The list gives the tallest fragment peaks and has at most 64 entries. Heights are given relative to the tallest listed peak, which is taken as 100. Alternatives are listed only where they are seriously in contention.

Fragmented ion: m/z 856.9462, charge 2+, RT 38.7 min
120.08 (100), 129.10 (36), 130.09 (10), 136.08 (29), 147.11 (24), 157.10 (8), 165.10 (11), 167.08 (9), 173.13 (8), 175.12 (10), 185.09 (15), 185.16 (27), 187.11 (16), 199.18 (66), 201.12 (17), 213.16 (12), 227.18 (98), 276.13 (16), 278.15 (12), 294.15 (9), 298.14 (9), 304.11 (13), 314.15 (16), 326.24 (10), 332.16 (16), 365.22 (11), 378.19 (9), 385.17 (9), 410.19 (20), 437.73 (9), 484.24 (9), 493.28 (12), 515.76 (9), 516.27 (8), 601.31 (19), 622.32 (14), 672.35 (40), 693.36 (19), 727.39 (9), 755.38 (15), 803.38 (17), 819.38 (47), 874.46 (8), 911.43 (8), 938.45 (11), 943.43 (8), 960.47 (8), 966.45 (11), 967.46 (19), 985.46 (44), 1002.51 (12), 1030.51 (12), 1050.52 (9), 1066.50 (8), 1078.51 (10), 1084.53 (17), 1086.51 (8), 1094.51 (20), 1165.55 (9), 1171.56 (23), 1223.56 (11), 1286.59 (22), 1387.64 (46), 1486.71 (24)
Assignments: {"147.11": "y1", "365.22": "y3", "493.28": "y4", "622.32": "y5", "693.36": "y6", "985.46": "y8", "1084.53": "y9", "1171.56": "y10", "1286.59": "y11", "1387.64": "y12", "1486.71": "y13", "227.18": "b2", "326.24": "b3", "129.10": "y1-18", "130.09": "y1-17", "201.12": "y2-17", "967.46": "y8-18", "1002.51": "b9-18", "199.18": "a2", "185.16": "LV-28 internal", "187.11": "SV internal", "213.16": "LV internal", "276.13": "QF internal", "120.08": "immonium F", "136.08": "immonium Y"}
Putative peptide: ILVTDSVEYAEQFAK
Confidence: 99%
Modifications: none | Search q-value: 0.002 | Measured neutral mass: 1711.878 Da | Peptide ends: one end was not made by the enzyme

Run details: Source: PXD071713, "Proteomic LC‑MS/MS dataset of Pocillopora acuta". Origin (species): Pocillopora acuta. Conditions of this sample: material: whole larvae (pool of 10); time: planula larva. The protease used was trypsin. The fragmentation method was HCD, and the measurements were made on Q Exactive HF.